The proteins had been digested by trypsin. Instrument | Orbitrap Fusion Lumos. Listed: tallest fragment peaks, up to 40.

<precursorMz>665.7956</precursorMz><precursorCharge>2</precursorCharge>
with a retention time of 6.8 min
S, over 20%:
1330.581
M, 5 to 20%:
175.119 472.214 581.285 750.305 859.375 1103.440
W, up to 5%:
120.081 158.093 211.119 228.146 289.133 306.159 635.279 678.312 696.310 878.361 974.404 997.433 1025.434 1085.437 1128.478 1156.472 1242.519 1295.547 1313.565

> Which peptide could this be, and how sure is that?
AREDYDQFMR [99%]

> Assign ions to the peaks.
120.081 Imm-F
158.093 y1-NH3
175.119 y1
211.119 b2-NH3
228.146 b2
289.133 y2-NH3
306.159 y2
472.214 b4
581.285 y4
635.279 b5
696.310 y5
750.305 b6
859.375 y6
878.361 b7
974.404 y7
997.433 a8
1025.434 b8
1085.437 y8-H2O
1103.440 y8
1128.478 a9
1156.472 b9
1242.519 y9-NH3
1330.581 precursor

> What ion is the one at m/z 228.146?
m/z 228.146 = b2; the first 2 residues (AR), charge 1+.